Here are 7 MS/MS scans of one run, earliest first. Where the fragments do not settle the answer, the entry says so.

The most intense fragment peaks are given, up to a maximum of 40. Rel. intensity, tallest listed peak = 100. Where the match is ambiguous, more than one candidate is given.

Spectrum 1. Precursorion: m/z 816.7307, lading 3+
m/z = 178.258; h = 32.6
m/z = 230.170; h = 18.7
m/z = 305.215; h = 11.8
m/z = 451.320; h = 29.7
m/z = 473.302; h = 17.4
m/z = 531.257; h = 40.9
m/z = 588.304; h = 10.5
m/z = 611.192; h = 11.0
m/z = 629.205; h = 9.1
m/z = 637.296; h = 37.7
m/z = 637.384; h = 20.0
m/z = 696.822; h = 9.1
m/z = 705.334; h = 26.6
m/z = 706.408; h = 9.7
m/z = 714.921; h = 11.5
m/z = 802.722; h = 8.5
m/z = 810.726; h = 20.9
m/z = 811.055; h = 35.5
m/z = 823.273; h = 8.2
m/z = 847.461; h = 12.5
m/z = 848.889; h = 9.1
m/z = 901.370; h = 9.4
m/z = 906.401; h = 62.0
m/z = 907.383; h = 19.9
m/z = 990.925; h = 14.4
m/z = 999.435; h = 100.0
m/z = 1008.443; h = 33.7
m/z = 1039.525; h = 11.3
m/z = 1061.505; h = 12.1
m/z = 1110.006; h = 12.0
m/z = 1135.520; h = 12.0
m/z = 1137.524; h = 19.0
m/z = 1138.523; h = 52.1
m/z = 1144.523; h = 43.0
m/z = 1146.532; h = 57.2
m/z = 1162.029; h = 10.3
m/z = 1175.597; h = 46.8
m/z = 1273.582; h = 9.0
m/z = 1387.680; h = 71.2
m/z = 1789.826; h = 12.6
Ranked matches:
1. [TMTpro]-QREEQAEPDGTEDADK[TMTpro], carrying a sodium ion in place of a proton (+21.982 Da) at an undetermined site - weak
Neutral mass: 2447.170 Da
Interpreted peaks:
m/z = 178.258; h = 32.6; label = ?
m/z = 230.170; h = 18.7; label = ?
m/z = 305.215; h = 11.8; label = tag ion
m/z = 451.320; h = 29.7; label = y1
m/z = 473.302; h = 17.4; label = ?
m/z = 531.257; h = 40.9; label = y7++
m/z = 588.304; h = 10.5; label = b7++
m/z = 611.192; h = 11.0; label = ?
m/z = 629.205; h = 9.1; label = ?
m/z = 637.296; h = 37.7; label = y9++
m/z = 637.384; h = 20.0; label = y3
m/z = 696.822; h = 9.1; label = ?
m/z = 705.334; h = 26.6; label = ?
m/z = 706.408; h = 9.7; label = ?
m/z = 714.921; h = 11.5; label = ?
m/z = 802.722; h = 8.5; label = ?
m/z = 810.726; h = 20.9; label = precursor-H2O+++
m/z = 811.055; h = 35.5; label = precursor-NH3+++
m/z = 823.273; h = 8.2; label = ?
m/z = 847.461; h = 12.5; label = b4
m/z = 848.889; h = 9.1; label = b12++
m/z = 901.370; h = 9.4; label = ?
m/z = 906.401; h = 62.0; label = b13++
m/z = 907.383; h = 19.9; label = ?
m/z = 990.925; h = 14.4; label = b15-NH3++
m/z = 999.435; h = 100.0; label = b15++
m/z = 1008.443; h = 33.7; label = ?
m/z = 1039.525; h = 11.3; label = ?
m/z = 1061.505; h = 12.1; label = y7
m/z = 1110.006; h = 12.0; label = ?
m/z = 1135.520; h = 12.0; label = ?
m/z = 1137.524; h = 19.0; label = ?
m/z = 1138.523; h = 52.1; label = ?
m/z = 1144.523; h = 43.0; label = ?
m/z = 1146.532; h = 57.2; label = ?
m/z = 1162.029; h = 10.3; label = ?
m/z = 1175.597; h = 46.8; label = b7
m/z = 1273.582; h = 9.0; label = y9
m/z = 1387.680; h = 71.2; label = b9
m/z = 1789.826; h = 12.6; label = ?

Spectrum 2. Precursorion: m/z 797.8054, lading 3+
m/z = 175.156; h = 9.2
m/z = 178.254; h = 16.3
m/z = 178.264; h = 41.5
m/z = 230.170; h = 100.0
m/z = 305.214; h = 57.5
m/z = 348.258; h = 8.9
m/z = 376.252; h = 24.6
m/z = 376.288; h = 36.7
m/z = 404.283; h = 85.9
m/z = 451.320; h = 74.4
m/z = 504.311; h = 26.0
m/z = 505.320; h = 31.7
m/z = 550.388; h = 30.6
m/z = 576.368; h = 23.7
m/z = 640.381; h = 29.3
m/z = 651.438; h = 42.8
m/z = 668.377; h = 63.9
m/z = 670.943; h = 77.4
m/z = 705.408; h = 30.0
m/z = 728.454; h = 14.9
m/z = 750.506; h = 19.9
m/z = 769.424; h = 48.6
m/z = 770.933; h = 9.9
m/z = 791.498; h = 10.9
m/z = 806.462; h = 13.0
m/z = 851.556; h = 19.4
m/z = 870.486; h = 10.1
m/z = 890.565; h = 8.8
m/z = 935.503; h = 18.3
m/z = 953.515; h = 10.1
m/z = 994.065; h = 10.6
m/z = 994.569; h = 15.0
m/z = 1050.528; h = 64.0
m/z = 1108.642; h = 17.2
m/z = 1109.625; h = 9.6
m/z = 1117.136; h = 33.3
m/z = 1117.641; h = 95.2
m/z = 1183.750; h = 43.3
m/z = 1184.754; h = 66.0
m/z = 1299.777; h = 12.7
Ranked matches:
1. [TMTpro]-VTAETEN[Deamidated]GK[TMTpro]TVTVK[TMTpro] selected as M+1 - strong
Formula: C86[13C]21H183N19[15N]6O34
Neutral mass: 2390.394 Da (M+1 peak)
Residues whose order the peaks leave open: T2-A3, G8-K9
Interpreted peaks:
m/z = 175.156; h = 9.2; label = ?
m/z = 178.254; h = 16.3; label = ?
m/z = 178.264; h = 41.5; label = ?
m/z = 230.170; h = 100.0; label = ?
m/z = 305.214; h = 57.5; label = tag ion
m/z = 348.258; h = 8.9; label = ?
m/z = 376.252; h = 24.6; label = ?
m/z = 376.288; h = 36.7; label = a1
m/z = 404.283; h = 85.9; label = b1
m/z = 451.320; h = 74.4; label = y1
m/z = 504.311; h = 26.0; label = ?
m/z = 505.320; h = 31.7; label = ?
m/z = 550.388; h = 30.6; label = y2
m/z = 576.368; h = 23.7; label = b3
m/z = 640.381; h = 29.3; label = ?
m/z = 651.438; h = 42.8; label = y3
m/z = 668.377; h = 63.9; label = ?
m/z = 670.943; h = 77.4; label = y7++
m/z = 705.408; h = 30.0; label = b4
m/z = 728.454; h = 14.9; label = y8++
m/z = 750.506; h = 19.9; label = y4
m/z = 769.424; h = 48.6; label = ?
m/z = 770.933; h = 9.9; label = ?
m/z = 791.498; h = 10.9; label = ?
m/z = 806.462; h = 13.0; label = b5
m/z = 851.556; h = 19.4; label = y5
m/z = 870.486; h = 10.1; label = b11++
m/z = 890.565; h = 8.8; label = ?
m/z = 935.503; h = 18.3; label = b6
m/z = 953.515; h = 10.1; label = ?
m/z = 994.065; h = 10.6; label = y13++
m/z = 994.569; h = 15.0; label = y13++ isotope
m/z = 1050.528; h = 64.0; label = b7
m/z = 1108.642; h = 17.2; label = ?
m/z = 1109.625; h = 9.6; label = ?
m/z = 1117.136; h = 33.3; label = ?
m/z = 1117.641; h = 95.2; label = ?
m/z = 1183.750; h = 43.3; label = ?
m/z = 1184.754; h = 66.0; label = ?
m/z = 1299.777; h = 12.7; label = ?

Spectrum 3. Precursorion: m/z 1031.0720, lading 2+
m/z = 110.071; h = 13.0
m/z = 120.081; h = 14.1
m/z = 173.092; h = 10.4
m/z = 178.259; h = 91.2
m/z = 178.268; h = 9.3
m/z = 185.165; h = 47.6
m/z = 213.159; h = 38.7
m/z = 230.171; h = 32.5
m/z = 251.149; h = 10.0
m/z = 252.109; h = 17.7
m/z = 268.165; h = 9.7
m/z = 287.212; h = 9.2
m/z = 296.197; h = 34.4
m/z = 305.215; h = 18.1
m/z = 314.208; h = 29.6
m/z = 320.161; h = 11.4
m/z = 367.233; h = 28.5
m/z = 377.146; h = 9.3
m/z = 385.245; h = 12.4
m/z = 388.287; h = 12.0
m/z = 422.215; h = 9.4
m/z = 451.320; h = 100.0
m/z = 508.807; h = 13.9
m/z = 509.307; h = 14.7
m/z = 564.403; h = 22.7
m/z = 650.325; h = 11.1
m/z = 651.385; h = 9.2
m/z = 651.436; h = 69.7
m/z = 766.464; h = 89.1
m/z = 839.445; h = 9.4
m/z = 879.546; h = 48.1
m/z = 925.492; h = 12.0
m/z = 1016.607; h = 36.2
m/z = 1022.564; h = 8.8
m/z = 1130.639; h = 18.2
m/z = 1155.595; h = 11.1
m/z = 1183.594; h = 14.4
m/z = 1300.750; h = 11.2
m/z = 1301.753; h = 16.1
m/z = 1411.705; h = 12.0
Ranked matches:
1. VITAFNDGLNHLDSLK[TMTpro] - very strong
Formula: C86[13C]7H150N22[15N]2O28
Neutral mass: 2060.129 Da
Residues whose order the peaks leave open: V1-I2, F5-D7, G8-L9
Interpreted peaks:
m/z = 110.071; h = 13.0; label = H immonium
m/z = 120.081; h = 14.1; label = F immonium
m/z = 173.092; h = 10.4; label = TA internal
m/z = 178.259; h = 91.2; label = ?
m/z = 178.268; h = 9.3; label = ?
m/z = 185.165; h = 47.6; label = a2
m/z = 213.159; h = 38.7; label = b2
m/z = 230.171; h = 32.5; label = ?
m/z = 251.149; h = 10.0; label = HL internal
m/z = 252.109; h = 17.7; label = NH internal
m/z = 268.165; h = 9.7; label = ?
m/z = 287.212; h = 9.2; label = ?
m/z = 296.197; h = 34.4; label = b3-H2O
m/z = 305.215; h = 18.1; label = tag ion
m/z = 314.208; h = 29.6; label = b3
m/z = 320.161; h = 11.4; label = TAF internal
m/z = 367.233; h = 28.5; label = b4-H2O
m/z = 377.146; h = 9.3; label = FND internal
m/z = 385.245; h = 12.4; label = b4
m/z = 388.287; h = 12.0; label = ?
m/z = 422.215; h = 9.4; label = GLNH internal
m/z = 451.320; h = 100.0; label = y1
m/z = 508.807; h = 13.9; label = ?
m/z = 509.307; h = 14.7; label = ?
m/z = 564.403; h = 22.7; label = y2
m/z = 650.325; h = 11.1; label = ?
m/z = 651.385; h = 9.2; label = ?
m/z = 651.436; h = 69.7; label = y3
m/z = 766.464; h = 89.1; label = y4
m/z = 839.445; h = 9.4; label = ?
m/z = 879.546; h = 48.1; label = y5
m/z = 925.492; h = 12.0; label = ?
m/z = 1016.607; h = 36.2; label = y6
m/z = 1022.564; h = 8.8; label = precursor-NH3++
m/z = 1130.639; h = 18.2; label = y7
m/z = 1155.595; h = 11.1; label = ?
m/z = 1183.594; h = 14.4; label = ?
m/z = 1300.750; h = 11.2; label = y9
m/z = 1301.753; h = 16.1; label = y9 isotope
m/z = 1411.705; h = 12.0; label = ?

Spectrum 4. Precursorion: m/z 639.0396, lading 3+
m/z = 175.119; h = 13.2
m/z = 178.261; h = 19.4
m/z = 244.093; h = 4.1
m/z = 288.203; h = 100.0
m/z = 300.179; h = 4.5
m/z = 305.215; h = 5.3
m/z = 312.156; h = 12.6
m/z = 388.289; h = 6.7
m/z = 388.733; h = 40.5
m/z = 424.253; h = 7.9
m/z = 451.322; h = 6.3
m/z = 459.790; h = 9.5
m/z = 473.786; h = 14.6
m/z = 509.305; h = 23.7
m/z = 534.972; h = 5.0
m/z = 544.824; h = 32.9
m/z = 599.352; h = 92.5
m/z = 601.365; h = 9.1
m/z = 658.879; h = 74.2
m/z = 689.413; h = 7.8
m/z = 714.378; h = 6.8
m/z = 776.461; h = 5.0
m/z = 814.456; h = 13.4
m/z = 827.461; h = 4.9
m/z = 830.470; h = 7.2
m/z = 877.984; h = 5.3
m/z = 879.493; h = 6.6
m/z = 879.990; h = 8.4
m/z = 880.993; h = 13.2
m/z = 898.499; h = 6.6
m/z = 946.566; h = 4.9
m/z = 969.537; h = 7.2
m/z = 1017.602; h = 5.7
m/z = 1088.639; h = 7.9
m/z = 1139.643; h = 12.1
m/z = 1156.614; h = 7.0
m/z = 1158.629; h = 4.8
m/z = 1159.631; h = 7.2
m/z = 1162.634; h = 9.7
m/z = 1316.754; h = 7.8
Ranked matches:
1. [TMTpro]-RISDAVAALDPVDLR - very strong
Formula: C77[13C]7H144N22[15N]2O26
Neutral mass: 1914.097 Da
Residues whose order the peaks leave open: R1-D4, P11-D13
Interpreted peaks:
m/z = 175.119; h = 13.2; label = y1
m/z = 178.261; h = 19.4; label = ?
m/z = 244.093; h = 4.1; label = ?
m/z = 288.203; h = 100.0; label = y2
m/z = 300.179; h = 4.5; label = y5++
m/z = 305.215; h = 5.3; label = tag ion
m/z = 312.156; h = 12.6; label = DPV internal
m/z = 388.289; h = 6.7; label = ?
m/z = 388.733; h = 40.5; label = b4++
m/z = 424.253; h = 7.9; label = b5++
m/z = 451.322; h = 6.3; label = ?
m/z = 459.790; h = 9.5; label = ?
m/z = 473.786; h = 14.6; label = b6++
m/z = 509.305; h = 23.7; label = b7++
m/z = 534.972; h = 5.0; label = ?
m/z = 544.824; h = 32.9; label = b8++
m/z = 599.352; h = 92.5; label = y5
m/z = 601.365; h = 9.1; label = b9++
m/z = 658.879; h = 74.2; label = b10++
m/z = 689.413; h = 7.8; label = ?
m/z = 714.378; h = 6.8; label = y6
m/z = 776.461; h = 5.0; label = b4
m/z = 814.456; h = 13.4; label = b13++
m/z = 827.461; h = 4.9; label = y7
m/z = 830.470; h = 7.2; label = b5-NH3
m/z = 877.984; h = 5.3; label = ?
m/z = 879.493; h = 6.6; label = ?
m/z = 879.990; h = 8.4; label = ?
m/z = 880.993; h = 13.2; label = ?
m/z = 898.499; h = 6.6; label = y8
m/z = 946.566; h = 4.9; label = b6
m/z = 969.537; h = 7.2; label = y9
m/z = 1017.602; h = 5.7; label = b7
m/z = 1088.639; h = 7.9; label = b8
m/z = 1139.643; h = 12.1; label = y11
m/z = 1156.614; h = 7.0; label = ?
m/z = 1158.629; h = 4.8; label = ?
m/z = 1159.631; h = 7.2; label = ?
m/z = 1162.634; h = 9.7; label = ?
m/z = 1316.754; h = 7.8; label = b10

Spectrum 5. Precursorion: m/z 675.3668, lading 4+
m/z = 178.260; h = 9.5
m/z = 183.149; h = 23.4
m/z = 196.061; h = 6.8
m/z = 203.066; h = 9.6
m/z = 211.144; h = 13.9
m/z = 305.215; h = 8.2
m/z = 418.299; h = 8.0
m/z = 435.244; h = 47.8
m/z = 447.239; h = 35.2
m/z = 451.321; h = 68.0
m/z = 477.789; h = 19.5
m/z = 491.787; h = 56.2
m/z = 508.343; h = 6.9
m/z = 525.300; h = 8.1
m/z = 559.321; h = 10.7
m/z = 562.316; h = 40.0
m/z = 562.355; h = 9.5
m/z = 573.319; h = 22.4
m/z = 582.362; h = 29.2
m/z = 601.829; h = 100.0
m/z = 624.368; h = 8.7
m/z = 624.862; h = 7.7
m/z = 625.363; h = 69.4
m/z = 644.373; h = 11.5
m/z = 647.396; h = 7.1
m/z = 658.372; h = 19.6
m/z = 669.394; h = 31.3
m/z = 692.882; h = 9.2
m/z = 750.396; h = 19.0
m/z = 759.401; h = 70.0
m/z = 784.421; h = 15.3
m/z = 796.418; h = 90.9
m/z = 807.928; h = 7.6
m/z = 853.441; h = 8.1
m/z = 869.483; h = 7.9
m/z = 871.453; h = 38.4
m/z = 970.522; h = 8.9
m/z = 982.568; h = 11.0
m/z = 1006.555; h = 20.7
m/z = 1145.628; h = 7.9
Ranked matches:
1. [TMTpro]-IHAENLYGISDPLVSDSMK[TMTpro] selected as M+1 - very strong
Formula: C107[13C]14H195N25[15N]4O37S
Neutral mass: 2697.438 Da (M+1 peak)
Residues whose order the peaks leave open: H2-N5, S10-D11
Interpreted peaks:
m/z = 178.260; h = 9.5; label = ?
m/z = 183.149; h = 23.4; label = PL-CO internal
m/z = 196.061; h = 6.8; label = ?
m/z = 203.066; h = 9.6; label = SD internal
m/z = 211.144; h = 13.9; label = PL internal
m/z = 305.215; h = 8.2; label = tag ion
m/z = 418.299; h = 8.0; label = b1
m/z = 435.244; h = 47.8; label = b5++
m/z = 447.239; h = 35.2; label = ?
m/z = 451.321; h = 68.0; label = y1
m/z = 477.789; h = 19.5; label = ?
m/z = 491.787; h = 56.2; label = b6++
m/z = 508.343; h = 6.9; label = ?
m/z = 525.300; h = 8.1; label = ?
m/z = 559.321; h = 10.7; label = ?
m/z = 562.316; h = 40.0; label = ?
m/z = 562.355; h = 9.5; label = ?
m/z = 573.319; h = 22.4; label = b7++
m/z = 582.362; h = 29.2; label = y2
m/z = 601.829; h = 100.0; label = b8++
m/z = 624.368; h = 8.7; label = ?
m/z = 624.862; h = 7.7; label = ?
m/z = 625.363; h = 69.4; label = ?
m/z = 644.373; h = 11.5; label = ?
m/z = 647.396; h = 7.1; label = ?
m/z = 658.372; h = 19.6; label = b9++
m/z = 669.394; h = 31.3; label = y3
m/z = 692.882; h = 9.2; label = b10-H2O++
m/z = 750.396; h = 19.0; label = b11-H2O++
m/z = 759.401; h = 70.0; label = b11++
m/z = 784.421; h = 15.3; label = y4
m/z = 796.418; h = 90.9; label = ?
m/z = 807.928; h = 7.6; label = b12++
m/z = 853.441; h = 8.1; label = y5-H2O
m/z = 869.483; h = 7.9; label = b5
m/z = 871.453; h = 38.4; label = y5
m/z = 970.522; h = 8.9; label = y6
m/z = 982.568; h = 11.0; label = b6
m/z = 1006.555; h = 20.7; label = ?
m/z = 1145.628; h = 7.9; label = b7

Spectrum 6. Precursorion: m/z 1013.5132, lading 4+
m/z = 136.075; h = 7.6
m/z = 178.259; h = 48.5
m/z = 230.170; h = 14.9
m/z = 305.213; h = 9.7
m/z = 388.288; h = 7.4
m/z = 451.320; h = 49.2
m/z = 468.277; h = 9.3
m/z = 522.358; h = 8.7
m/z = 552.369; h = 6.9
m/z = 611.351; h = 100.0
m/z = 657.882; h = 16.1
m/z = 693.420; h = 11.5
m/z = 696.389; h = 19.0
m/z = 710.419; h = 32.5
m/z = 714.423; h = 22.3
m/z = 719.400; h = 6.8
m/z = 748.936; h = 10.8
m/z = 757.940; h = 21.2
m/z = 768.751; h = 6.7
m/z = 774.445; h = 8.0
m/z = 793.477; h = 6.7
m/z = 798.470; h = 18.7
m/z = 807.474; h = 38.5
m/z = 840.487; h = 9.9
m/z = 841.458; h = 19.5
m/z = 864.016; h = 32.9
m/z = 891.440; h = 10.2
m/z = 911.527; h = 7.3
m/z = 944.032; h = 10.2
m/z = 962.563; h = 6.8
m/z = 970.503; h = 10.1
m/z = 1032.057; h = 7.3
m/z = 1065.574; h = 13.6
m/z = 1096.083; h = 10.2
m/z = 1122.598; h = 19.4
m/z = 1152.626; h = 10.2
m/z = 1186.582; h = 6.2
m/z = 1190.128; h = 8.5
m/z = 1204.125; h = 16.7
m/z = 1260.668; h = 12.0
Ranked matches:
1. [TMTpro]-YLDGEK[TMTpro]LSVLC[Carbamidomethyl]QDNYLTQDSEEMVC[Carbamidomethyl]K[TMTpro] selected as M+1 - moderate
2. [TMTpro]-YLDGEK[TMTpro]LSVLC[Carbamidomethyl]QDNYLTQ[Deamidated]DSEEMVC[Carbamidomethyl]K[TMTpro] - very weak
Neutral mass: 4050.024 Da (M+1 peak)
Interpreted peaks under the best match:
m/z = 136.075; h = 7.6; label = Y immonium
m/z = 178.259; h = 48.5; label = ?
m/z = 230.170; h = 14.9; label = ?
m/z = 305.213; h = 9.7; label = tag ion
m/z = 388.288; h = 7.4; label = ?
m/z = 451.320; h = 49.2; label = y1
m/z = 468.277; h = 9.3; label = b1
m/z = 522.358; h = 8.7; label = ?
m/z = 552.369; h = 6.9; label = ?
m/z = 611.351; h = 100.0; label = y2
m/z = 657.882; h = 16.1; label = b6++
m/z = 693.420; h = 11.5; label = ?
m/z = 696.389; h = 19.0; label = b3
m/z = 710.419; h = 32.5; label = y3
m/z = 714.423; h = 22.3; label = b7++
m/z = 719.400; h = 6.8; label = ?
m/z = 748.936; h = 10.8; label = b8-H2O++
m/z = 757.940; h = 21.2; label = b8++
m/z = 768.751; h = 6.7; label = ?
m/z = 774.445; h = 8.0; label = ?
m/z = 793.477; h = 6.7; label = ?
m/z = 798.470; h = 18.7; label = b9-H2O++
m/z = 807.474; h = 38.5; label = b9++
m/z = 840.487; h = 9.9; label = ?
m/z = 841.458; h = 19.5; label = y4
m/z = 864.016; h = 32.9; label = b10++
m/z = 891.440; h = 10.2; label = ?
m/z = 911.527; h = 7.3; label = ?
m/z = 944.032; h = 10.2; label = b11++
m/z = 962.563; h = 6.8; label = ?
m/z = 970.503; h = 10.1; label = y5
m/z = 1032.057; h = 7.3; label = ?
m/z = 1065.574; h = 13.6; label = b13++
m/z = 1096.083; h = 10.2; label = ?
m/z = 1122.598; h = 19.4; label = b14++
m/z = 1152.626; h = 10.2; label = ?
m/z = 1186.582; h = 6.2; label = y7
m/z = 1190.128; h = 8.5; label = ?
m/z = 1204.125; h = 16.7; label = b15++
m/z = 1260.668; h = 12.0; label = b16++

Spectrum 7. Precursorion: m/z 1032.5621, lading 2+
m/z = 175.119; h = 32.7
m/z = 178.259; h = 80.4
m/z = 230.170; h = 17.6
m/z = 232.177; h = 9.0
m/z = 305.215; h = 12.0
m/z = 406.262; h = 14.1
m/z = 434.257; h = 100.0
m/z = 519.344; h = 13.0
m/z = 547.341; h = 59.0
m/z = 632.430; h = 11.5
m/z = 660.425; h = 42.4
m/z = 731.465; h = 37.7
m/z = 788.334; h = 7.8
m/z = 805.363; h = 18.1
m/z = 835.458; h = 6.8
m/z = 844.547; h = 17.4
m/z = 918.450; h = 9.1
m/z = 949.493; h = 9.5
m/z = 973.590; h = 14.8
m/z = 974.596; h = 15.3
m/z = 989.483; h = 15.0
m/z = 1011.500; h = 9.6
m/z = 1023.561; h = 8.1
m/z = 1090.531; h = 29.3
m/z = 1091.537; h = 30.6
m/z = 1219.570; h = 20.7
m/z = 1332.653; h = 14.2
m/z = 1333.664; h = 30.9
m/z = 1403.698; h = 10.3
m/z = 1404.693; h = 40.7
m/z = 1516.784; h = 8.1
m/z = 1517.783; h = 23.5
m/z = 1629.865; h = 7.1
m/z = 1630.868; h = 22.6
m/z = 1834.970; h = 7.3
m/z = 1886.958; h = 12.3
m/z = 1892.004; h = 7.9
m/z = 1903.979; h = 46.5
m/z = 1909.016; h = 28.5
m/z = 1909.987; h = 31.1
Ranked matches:
1. [TMTpro]-ELLALETALGGQC[Carbamidomethyl]VER selected as M+1 - very strong
Formula: C82[13C]7H152N22[15N]2O29S
Neutral mass: 2063.110 Da (M+1 peak)
Residues whose order the peaks leave open: G10-E15
Interpreted peaks:
m/z = 175.119; h = 32.7; label = y1
m/z = 178.259; h = 80.4; label = ?
m/z = 230.170; h = 17.6; label = ?
m/z = 232.177; h = 9.0; label = ?
m/z = 305.215; h = 12.0; label = tag ion
m/z = 406.262; h = 14.1; label = a1
m/z = 434.257; h = 100.0; label = b1
m/z = 519.344; h = 13.0; label = a2
m/z = 547.341; h = 59.0; label = b2
m/z = 632.430; h = 11.5; label = a3
m/z = 660.425; h = 42.4; label = b3
m/z = 731.465; h = 37.7; label = b4
m/z = 788.334; h = 7.8; label = y7-NH3
m/z = 805.363; h = 18.1; label = y7
m/z = 835.458; h = 6.8; label = ?
m/z = 844.547; h = 17.4; label = b5
m/z = 918.450; h = 9.1; label = y8
m/z = 949.493; h = 9.5; label = ?
m/z = 973.590; h = 14.8; label = b6
m/z = 974.596; h = 15.3; label = b6 isotope
m/z = 989.483; h = 15.0; label = y9
m/z = 1011.500; h = 9.6; label = ?
m/z = 1023.561; h = 8.1; label = ?
m/z = 1090.531; h = 29.3; label = y10
m/z = 1091.537; h = 30.6; label = y10 isotope
m/z = 1219.570; h = 20.7; label = y11
m/z = 1332.653; h = 14.2; label = y12
m/z = 1333.664; h = 30.9; label = y12 isotope
m/z = 1403.698; h = 10.3; label = y13
m/z = 1404.693; h = 40.7; label = y13 isotope
m/z = 1516.784; h = 8.1; label = y14
m/z = 1517.783; h = 23.5; label = y14 isotope
m/z = 1629.865; h = 7.1; label = y15
m/z = 1630.868; h = 22.6; label = y15 isotope
m/z = 1834.970; h = 7.3; label = ?
m/z = 1886.958; h = 12.3; label = ?
m/z = 1892.004; h = 7.9; label = ?
m/z = 1903.979; h = 46.5; label = ?
m/z = 1909.016; h = 28.5; label = ?
m/z = 1909.987; h = 31.1; label = ?

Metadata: The analysed material came from Mus musculus. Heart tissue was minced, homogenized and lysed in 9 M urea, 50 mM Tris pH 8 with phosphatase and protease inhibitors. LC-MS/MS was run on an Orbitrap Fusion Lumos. Recorded for this sample: material: heart. Enzymatic digestion was performed using trypsin. Setup: Orbitrap Fusion Lumos, HCD.